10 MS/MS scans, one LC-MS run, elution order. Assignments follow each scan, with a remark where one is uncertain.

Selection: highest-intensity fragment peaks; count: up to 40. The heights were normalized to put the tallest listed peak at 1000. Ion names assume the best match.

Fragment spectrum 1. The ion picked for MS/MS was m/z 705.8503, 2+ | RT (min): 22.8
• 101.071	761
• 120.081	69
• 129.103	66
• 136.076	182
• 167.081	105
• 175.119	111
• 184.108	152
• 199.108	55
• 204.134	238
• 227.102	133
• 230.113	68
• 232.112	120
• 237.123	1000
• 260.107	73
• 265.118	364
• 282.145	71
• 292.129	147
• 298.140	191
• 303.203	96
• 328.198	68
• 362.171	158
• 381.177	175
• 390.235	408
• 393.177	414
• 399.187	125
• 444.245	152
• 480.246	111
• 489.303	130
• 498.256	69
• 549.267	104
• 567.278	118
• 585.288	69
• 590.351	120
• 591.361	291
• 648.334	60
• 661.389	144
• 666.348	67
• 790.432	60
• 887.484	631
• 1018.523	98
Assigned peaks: none made
Candidates, best first: no peptide assigned

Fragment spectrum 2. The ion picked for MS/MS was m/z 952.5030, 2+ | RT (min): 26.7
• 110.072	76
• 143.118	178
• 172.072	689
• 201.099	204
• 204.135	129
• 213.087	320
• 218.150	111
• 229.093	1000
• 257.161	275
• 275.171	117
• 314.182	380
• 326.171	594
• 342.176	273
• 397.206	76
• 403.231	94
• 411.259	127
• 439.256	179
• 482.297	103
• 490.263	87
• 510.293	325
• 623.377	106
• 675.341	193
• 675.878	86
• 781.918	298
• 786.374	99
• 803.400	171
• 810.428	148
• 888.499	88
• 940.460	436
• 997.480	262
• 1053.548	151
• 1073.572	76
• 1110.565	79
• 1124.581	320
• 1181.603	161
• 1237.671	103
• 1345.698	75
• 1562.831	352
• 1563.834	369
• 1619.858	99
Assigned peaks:
immonium H 110.072
b2 172.072
a3 201.099
int PD 213.087
y2 218.150
b3 229.093
a4 314.182
int IPD 326.171
b4 342.176
y4 403.231
int IPDL 439.256
y5 490.263
int PDLIA 510.293
int PDLIAI 623.377
y7 675.341
y13++ 675.878
y15++ 781.918
y8-NH3 786.374
y8 803.400
y9 940.460
y10 1053.548
y11 1124.581
y12 1237.671
y15 1562.831
y15 isotope 1563.834
Candidates, best first:
- [+57.0215]-GGGIPDLIAIHQNASGQAK [fair]

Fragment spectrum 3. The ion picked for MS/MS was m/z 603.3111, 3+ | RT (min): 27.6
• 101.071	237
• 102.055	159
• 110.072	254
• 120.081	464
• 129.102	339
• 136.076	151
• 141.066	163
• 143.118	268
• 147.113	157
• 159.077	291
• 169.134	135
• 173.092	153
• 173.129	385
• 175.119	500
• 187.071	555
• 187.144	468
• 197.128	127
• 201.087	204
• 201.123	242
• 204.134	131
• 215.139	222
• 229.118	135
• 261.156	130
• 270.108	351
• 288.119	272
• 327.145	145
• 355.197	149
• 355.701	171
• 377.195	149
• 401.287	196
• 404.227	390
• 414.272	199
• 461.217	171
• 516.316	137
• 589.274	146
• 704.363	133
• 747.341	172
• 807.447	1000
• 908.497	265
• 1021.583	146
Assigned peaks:
immonium E 102.055
immonium H 110.072
a2 159.077
int AE-CO 173.092
y1 175.119
b2 187.071
int TI-CO 187.144
int TI-H2O 197.128
int AE 201.087
int DI-CO 201.123
int TI 215.139
int DI 229.118
b3-H2O 270.108
b3 288.119
y5++ 355.701
y3 401.287
y6++ 404.227
y4 516.316
y12++ 704.363
y6 807.447
y7 908.497
y8 1021.583
Candidates, best first:
- GETIAEGELTPH[+57.0215]DILR [good]

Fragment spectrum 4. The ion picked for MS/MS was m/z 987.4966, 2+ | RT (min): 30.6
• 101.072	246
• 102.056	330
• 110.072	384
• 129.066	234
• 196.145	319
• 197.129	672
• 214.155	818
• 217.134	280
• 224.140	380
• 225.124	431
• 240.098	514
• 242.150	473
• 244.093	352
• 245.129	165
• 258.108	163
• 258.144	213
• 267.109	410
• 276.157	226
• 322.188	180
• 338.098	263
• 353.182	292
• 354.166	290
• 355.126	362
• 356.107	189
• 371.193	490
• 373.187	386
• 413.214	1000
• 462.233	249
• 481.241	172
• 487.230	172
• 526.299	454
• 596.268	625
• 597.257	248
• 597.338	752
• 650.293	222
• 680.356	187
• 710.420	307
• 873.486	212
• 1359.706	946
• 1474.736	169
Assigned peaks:
a1 101.072
immonium E 102.056
immonium H 110.072
a2 214.155
int PF-CO 217.134
b2-H2O 224.140
b2-NH3 225.124
int EQ-H2O 240.098
b2 242.150
int QD 244.093
int PF 245.129
int EQ 258.108
y2-H2O 258.144
int HE 267.109
y2 276.157
int ALH 322.188
b3-H2O 353.182
b3-NH3 354.166
b3 371.193
int PFQ 373.187
y3 413.214
int NYIA 462.233
b4-H2O 481.241
int PFQN 487.230
y4 526.299
b5-H2O 596.268
b5-NH3 597.257
y5 597.338
int PFQNY 650.293
y11++ 680.356
y6 710.420
y7 873.486
y11 1359.706
y12 1474.736
Candidates, best first:
- QLEQDPFQNYIALHEK picked at isotope +1 [firm]
Protein match: 30S ribosomal protein S1 (rpsA, A0A177NPM5); Position in protein: 435-450

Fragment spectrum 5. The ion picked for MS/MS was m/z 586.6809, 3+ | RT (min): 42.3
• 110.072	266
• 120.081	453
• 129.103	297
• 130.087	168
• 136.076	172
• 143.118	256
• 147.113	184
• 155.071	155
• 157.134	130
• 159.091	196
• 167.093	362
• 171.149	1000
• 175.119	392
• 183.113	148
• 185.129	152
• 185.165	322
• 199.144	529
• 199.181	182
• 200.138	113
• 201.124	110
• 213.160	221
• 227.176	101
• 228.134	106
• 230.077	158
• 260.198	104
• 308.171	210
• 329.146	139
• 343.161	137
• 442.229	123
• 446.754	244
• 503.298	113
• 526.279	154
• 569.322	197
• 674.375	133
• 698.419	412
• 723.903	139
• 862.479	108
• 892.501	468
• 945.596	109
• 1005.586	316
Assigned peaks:
immonium H 110.072
int LA-CO 157.134
a2 171.149
y1 175.119
int LA 185.129
int VI-CO 185.165
b2 199.144
int IL-CO 199.181
int NI-CO 200.138
int VI 213.160
int IL 227.176
int NI 228.134
int DN 230.077
int LH[+57.0215] 308.171
int VDN 329.146
int DNI 343.161
int IVDN 442.229
y7++ 446.754
y8++ 503.298
y11++ 674.375
y6 698.419
y12++ 723.903
y7 892.501
y8 1005.586
Candidates, best first:
- VVIVDNILH[+57.0215]LPELAR [good]

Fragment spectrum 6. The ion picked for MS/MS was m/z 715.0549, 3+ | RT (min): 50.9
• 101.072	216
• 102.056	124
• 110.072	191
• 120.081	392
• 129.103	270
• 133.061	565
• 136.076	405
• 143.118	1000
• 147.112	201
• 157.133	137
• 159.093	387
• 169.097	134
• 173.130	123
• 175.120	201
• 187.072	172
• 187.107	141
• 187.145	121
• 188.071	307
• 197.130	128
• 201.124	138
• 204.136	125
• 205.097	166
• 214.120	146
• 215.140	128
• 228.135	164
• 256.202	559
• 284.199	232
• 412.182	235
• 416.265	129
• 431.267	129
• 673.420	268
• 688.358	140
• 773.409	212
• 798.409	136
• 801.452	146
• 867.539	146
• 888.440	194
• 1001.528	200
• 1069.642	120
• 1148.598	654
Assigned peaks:
immonium Q 101.072
immonium E 102.056
y1-H2O 129.103
y1 147.112
a2 157.133
immonium W 159.093
y2-NH3 187.107
y2 204.136
y4 431.267
y7 688.358
y8 801.452
Candidates, best first:
- LATELTGWELNILDAAQVGK picked at isotope +1 [fair]

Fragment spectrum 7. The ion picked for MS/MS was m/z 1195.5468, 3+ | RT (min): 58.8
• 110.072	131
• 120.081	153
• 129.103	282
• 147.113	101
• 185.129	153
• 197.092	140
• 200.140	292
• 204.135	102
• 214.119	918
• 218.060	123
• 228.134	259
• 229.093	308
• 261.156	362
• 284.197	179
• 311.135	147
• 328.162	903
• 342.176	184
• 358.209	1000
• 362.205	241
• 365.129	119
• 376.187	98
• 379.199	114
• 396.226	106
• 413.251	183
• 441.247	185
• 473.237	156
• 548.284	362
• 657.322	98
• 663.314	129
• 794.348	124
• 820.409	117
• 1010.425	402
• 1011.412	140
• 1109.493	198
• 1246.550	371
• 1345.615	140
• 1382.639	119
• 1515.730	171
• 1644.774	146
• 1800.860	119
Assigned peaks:
immonium H 110.072
immonium F 120.081
y1-H2O 129.103
y1 147.113
b2-NH3 197.092
int NL-CO 200.140
b2 214.119
int GC[+57.0215] 218.060
int NL 228.134
int NN 229.093
y2 261.156
b3-NH3 311.135
b3 328.162
int NNL 342.176
y3 362.205
int GC[+57.0215]F 365.129
int FVE 376.187
a4 413.251
b4 441.247
y4 548.284
b6 657.322
y5 663.314
y6 794.348
y8 1010.425
y9 1109.493
y10 1246.550
y11 1345.615
y24++ 1382.639
y13 1515.730
y14 1644.774
y16 1800.860
Candidates, best first:
- VNNLTDYGC[+57.0215]FVEIEEGVEGLVHVSEMDWTNK picked at isotope +1 [firm]

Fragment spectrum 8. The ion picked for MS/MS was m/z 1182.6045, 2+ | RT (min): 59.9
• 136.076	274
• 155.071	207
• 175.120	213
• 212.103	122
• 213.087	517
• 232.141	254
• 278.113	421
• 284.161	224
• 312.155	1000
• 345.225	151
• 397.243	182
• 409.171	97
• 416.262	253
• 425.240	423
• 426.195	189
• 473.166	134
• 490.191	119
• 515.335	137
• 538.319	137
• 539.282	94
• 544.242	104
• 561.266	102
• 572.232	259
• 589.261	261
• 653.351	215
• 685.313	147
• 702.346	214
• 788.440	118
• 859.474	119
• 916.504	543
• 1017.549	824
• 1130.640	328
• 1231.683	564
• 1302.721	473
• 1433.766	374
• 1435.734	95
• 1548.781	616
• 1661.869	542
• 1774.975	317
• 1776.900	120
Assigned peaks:
immonium Y 136.076
y1 175.120
int NP 212.103
int PD 213.087
y2 232.141
b2 278.113
int PDV 312.155
y3 345.225
y4 416.262
int PDVI 425.240
int NPDV 426.195
b4-NH3 473.166
b4 490.191
y5 515.335
a5 561.266
b5-NH3 572.232
b5 589.261
int PDVIID 653.351
b6-NH3 685.313
b6 702.346
y7 788.440
y8 859.474
y9 916.504
y10 1017.549
y11 1130.640
y12 1231.683
y13 1302.721
y14 1433.766
y15 1548.781
y16 1661.869
y17 1774.975
Candidates, best first:
- YNPDVIIDMATLTGAC[+57.0215]IVALGR picked at isotope +1 [firm]
Protein match: Probable cytosol aminopeptidase (pepA, A0A177N2R3); Position in protein: 364-385

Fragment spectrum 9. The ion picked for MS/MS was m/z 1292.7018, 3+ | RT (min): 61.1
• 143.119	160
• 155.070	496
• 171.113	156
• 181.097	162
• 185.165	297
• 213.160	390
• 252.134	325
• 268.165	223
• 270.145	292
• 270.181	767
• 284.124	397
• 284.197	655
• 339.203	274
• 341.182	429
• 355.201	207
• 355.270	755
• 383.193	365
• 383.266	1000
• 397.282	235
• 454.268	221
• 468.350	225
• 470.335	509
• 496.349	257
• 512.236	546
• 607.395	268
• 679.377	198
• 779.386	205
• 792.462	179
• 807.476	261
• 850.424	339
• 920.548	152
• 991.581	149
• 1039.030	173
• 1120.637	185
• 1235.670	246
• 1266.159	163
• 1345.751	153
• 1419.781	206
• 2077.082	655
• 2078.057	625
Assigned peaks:
int IG-CO 143.119
int IG 171.113
a2 185.165
b2 213.160
int APT-H2O 252.134
int PVA 268.165
int APT 270.145
b3 270.181
int PDA 284.124
int IGI 284.197
int PVAA 339.203
int AAPT 341.182
y3-H2O 355.270
int PDAV 383.193
b4 383.266
int IGIL 397.282
int PTAAL 454.268
y4 470.335
b5 496.349
int PDAVE 512.236
y5 607.395
y7 807.476
y8 920.548
y9 991.581
y19++ 1039.030
y10 1120.637
y11 1235.670
b14 1345.751
y13 1419.781
y19 2077.082
Candidates, best first:
- VIGILPDAVEPVAAPTAALPATMEQAIDEALAEHPILK picked at isotope +1 [good]

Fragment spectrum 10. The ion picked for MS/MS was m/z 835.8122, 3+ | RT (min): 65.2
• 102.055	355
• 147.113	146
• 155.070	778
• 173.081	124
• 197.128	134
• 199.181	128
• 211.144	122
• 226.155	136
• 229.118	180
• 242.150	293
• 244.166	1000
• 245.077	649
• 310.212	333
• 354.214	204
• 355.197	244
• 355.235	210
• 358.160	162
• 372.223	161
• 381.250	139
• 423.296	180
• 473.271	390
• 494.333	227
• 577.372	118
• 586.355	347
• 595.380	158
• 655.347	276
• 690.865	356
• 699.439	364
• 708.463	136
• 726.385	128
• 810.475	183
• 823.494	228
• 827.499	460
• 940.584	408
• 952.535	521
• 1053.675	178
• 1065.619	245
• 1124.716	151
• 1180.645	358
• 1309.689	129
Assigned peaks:
immonium E 102.055
y1 147.113
int PV 197.128
b2 211.144
y2-H2O 226.155
int LD 229.118
int IQ 242.150
y2 244.166
int DE 245.077
b3 310.212
y3-H2O 354.214
y3-NH3 355.197
int LIQ 355.235
int LDE 358.160
y3 372.223
int PVIA 381.250
b4 423.296
y4 473.271
b5 494.333
b6-H2O 577.372
y5 586.355
b6 595.380
y6 699.439
b7 708.463
y7-NH3 810.475
b8 823.494
y7 827.499
y8 940.584
b9 952.535
y9 1053.675
b10 1065.619
b11 1180.645
b12 1309.689
Candidates, best first:
- LPVIATLDELDEAALIQILTQPK picked at isotope +1 [good]
- PLVIATLDELDEAALIQILTQPK picked at isotope +1 [speculative]

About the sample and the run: Sample source (organism): Methylomonas sp. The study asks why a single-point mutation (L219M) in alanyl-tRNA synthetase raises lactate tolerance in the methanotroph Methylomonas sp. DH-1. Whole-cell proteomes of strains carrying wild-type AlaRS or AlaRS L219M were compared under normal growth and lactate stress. Sample details: strain: DH-1; material: cells; medium: nitrate mineral salts medium with 20% methane. Protease used: trypsin. Fragmentation was carried out by HCD, with Q Exactive Plus as the instrument.